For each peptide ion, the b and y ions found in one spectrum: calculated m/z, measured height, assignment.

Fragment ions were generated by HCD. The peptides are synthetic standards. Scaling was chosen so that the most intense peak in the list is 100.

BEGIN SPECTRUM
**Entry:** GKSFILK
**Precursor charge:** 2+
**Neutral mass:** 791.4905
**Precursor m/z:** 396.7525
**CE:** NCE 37
ProductMz;Relative intensity (%);ion
147.113;100;y1
186.124;48;b2
260.197;100;y2
273.156;10;b3
373.281;22;y3
420.224;15;b4
520.349;9;y4
533.308;6;b5
607.381;41;y5
END SPECTRUM

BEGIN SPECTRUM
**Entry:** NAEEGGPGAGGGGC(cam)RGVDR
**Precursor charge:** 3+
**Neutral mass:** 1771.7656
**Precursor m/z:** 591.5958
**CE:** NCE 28
ProductMz;Relative intensity (%);ion
175.119;8;y1
186.087;33;b2
315.130;12;b3
444.173;7;b4
495.730;20;y10 2+
531.249;8;y11 2+
608.286;53;y13 2+
636.797;26;y14 2+
665.307;100;y15 2+
729.829;50;y16 2+
742.321;13;b17 2+
794.350;65;y17 2+
END SPECTRUM

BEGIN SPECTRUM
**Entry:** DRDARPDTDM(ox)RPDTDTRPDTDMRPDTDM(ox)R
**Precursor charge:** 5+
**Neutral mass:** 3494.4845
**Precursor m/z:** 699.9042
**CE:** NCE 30
ProductMz;Relative intensity (%);ion
272.135;6;b2
307.654;5;b5 2+
322.154;74;y2
387.162;22;b3
413.694;11;b7 2+
519.229;100;y8 2+
519.895;6;b13 3+
521.731;15;b9 2+
538.229;10;y4
574.923;81;y14 3+
627.266;7;y10 2+
646.948;8;y16 3+
673.299;9;b11 2+
733.306;7;y12 2+
748.330;12;b19 3+
750.309;10;y6
779.339;17;b13 2+
820.354;35;b21 3+
826.380;9;b7
829.863;7;b14 2+
887.376;27;b15 2+
1042.455;12;b9
END SPECTRUM

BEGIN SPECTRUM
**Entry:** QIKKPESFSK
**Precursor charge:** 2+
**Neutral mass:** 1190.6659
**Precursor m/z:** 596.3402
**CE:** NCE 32
ProductMz;Relative intensity (%);ion
147.113;40;y1
234.145;29;y2
242.150;8;b2
381.213;10;y3
468.245;16;y4
475.769;13;y8 2+
523.287;12;b9 2+
694.341;100;y6
724.435;9;b6
822.436;42;y7
950.531;63;y8
END SPECTRUM

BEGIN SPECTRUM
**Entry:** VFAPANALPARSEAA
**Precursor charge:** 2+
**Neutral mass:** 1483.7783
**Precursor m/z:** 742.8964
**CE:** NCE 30
ProductMz;Relative intensity (%);ion
161.092;3;y2
247.144;40;b2
318.181;12;b3
415.234;2;b4
486.271;1;b5
533.268;2;y5
584.309;52;y12 2+
600.314;2;b6
604.305;2;y6
619.828;23;y13 2+
671.351;4;b7
698.373;1;b14 2+
701.358;100;y7
784.435;2;b8
814.442;30;y8
885.479;17;y9
999.522;21;y10
1070.559;10;y11
1167.612;42;y12
1238.649;12;y13
1324.701;1;b13
1385.717;1;y14
END SPECTRUM

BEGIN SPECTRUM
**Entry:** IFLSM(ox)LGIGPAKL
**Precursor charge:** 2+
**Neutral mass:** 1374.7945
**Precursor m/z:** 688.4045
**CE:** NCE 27
ProductMz;Relative intensity (%);ion
132.102;1;y1
260.197;14;y2
261.160;100;b2
331.234;2;y3
374.244;17;b3
428.287;18;y4
458.270;2;y9 2+
461.276;4;b4
485.308;49;y5
501.786;5;y10 2+
558.328;28;y11 2+
598.392;9;y6
608.311;9;b5
622.857;6;b12 2+
631.862;20;y12 2+
655.414;30;y7
721.395;6;b6
768.498;16;y8
778.417;10;b7
891.501;9;b8
915.533;13;y9
948.522;5;b9
1002.565;59;y10
1045.575;1;b10
1115.649;61;y11
1244.707;1;b12
1262.718;10;y12
END SPECTRUM

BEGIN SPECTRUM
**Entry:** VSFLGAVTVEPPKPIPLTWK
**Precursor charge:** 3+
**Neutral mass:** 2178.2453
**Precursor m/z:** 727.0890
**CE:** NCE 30
ProductMz;Relative intensity (%);ion
147.113;13;y1
187.108;15;b2
333.192;13;y2
334.176;16;b3
434.240;7;y3
447.260;5;b4
575.319;5;b6
588.861;35;y10 2+
644.377;23;y5
702.916;4;y12 2+
753.440;26;y13 2+
802.974;19;y14 2+
838.493;14;y15 2+
854.513;12;y7
867.003;100;y16 2+
923.545;25;y17 2+
924.037;28;b18 2+
997.080;9;y18 2+
1040.596;12;y19 2+
1079.661;8;y9
1176.714;52;y10
1305.757;12;y11
1404.825;4;y12
1505.873;5;y13
END SPECTRUM

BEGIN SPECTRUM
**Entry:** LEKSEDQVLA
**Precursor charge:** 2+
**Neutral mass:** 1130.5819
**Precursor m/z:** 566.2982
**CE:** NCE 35
ProductMz;Relative intensity (%);ion
203.139;100;y2
243.134;23;b2
302.207;1;y3
351.669;6;b6 2+
371.229;8;b3
415.698;21;b7 2+
430.266;1;y4
458.261;8;b4
465.232;3;b8 2+
587.304;16;b5
702.330;30;b6
830.389;79;b7
889.463;4;y8
929.457;40;b8
1018.505;1;y9
END SPECTRUM

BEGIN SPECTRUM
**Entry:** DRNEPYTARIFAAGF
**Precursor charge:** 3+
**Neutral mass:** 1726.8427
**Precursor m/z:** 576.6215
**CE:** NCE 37
ProductMz;Relative intensity (%);ion
166.086;100;y1
223.108;47;y2
258.114;1;b4 2+
272.135;4;b2
294.145;3;y3
306.640;1;b5 2+
386.178;3;b3
438.696;1;b7 2+
515.221;18;b4
552.265;18;b9 2+
608.807;6;b10 2+
612.274;3;b5
625.334;1;y6
682.341;20;b11 2+
717.860;31;b12 2+
753.378;17;b13 2+
775.337;4;b6
781.889;23;b14 2+
852.473;3;y8
876.385;2;b7
947.422;2;b8
953.520;4;y9
END SPECTRUM

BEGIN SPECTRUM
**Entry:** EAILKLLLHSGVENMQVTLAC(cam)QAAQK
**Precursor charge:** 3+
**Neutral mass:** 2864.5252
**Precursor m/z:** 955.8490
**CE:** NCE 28
ProductMz;Relative intensity (%);ion
147.113;9;y1
201.087;11;b2
275.171;13;y2
314.171;30;b3
346.208;20;y3
427.255;11;b4
545.290;8;y10 2+
545.304;8;y5
637.895;17;b12 2+
668.434;9;b6
702.417;11;b13 2+
705.335;42;y6
759.438;32;b14 2+
776.372;60;y7
781.518;13;b7
824.958;36;b15 2+
888.987;46;b16 2+
938.522;57;b17 2+
986.472;14;y18 2+
989.046;17;b18 2+
990.504;100;y9
1031.661;12;b9
1089.572;57;y10
1156.099;14;y21 2+
1217.631;26;y11
1403.826;10;b13
END SPECTRUM

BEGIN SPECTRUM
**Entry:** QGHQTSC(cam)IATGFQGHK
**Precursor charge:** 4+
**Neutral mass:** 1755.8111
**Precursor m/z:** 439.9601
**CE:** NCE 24
ProductMz;Relative intensity (%);ion
147.113;18;y1
276.630;3;b5 2+
284.172;3;y2
308.664;10;y5 2+
320.146;9;b6 2+
323.146;8;b3
337.174;22;y6 2+
341.193;18;y3
373.519;9;y10 3+
387.698;54;y7 2+
400.161;21;b7 2+
423.217;100;y8 2+
436.212;15;y12 3+
456.703;9;b8 2+
469.252;25;y4
479.759;41;y9 2+
492.222;8;b9 2+
559.774;37;y10 2+
603.290;20;y11 2+
616.320;20;y5
639.284;9;b6
653.814;5;y12 2+
673.342;70;y6
774.389;80;y7
799.315;13;b7
845.426;47;y8
958.510;3;y9
END SPECTRUM

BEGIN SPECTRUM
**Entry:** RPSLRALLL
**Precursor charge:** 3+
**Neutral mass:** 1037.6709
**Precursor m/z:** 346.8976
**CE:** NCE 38
ProductMz;Relative intensity (%);ion
132.102;37;y1
254.161;4;b2
305.693;100;b5 2+
341.211;27;b6 2+
397.753;9;b7 2+
454.277;16;b4
794.500;3;b7
END SPECTRUM

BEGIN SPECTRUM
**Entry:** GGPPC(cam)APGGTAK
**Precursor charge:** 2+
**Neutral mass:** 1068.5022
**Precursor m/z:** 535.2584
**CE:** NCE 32
ProductMz;Relative intensity (%);ion
115.050;1;b2
147.113;13;y1
212.103;8;b3
218.150;2;y2
309.156;2;b4
429.711;17;y9 2+
478.237;100;y10 2+
530.293;17;y6
540.224;3;b6
601.330;6;y7
761.361;7;y8
858.414;41;y9
END SPECTRUM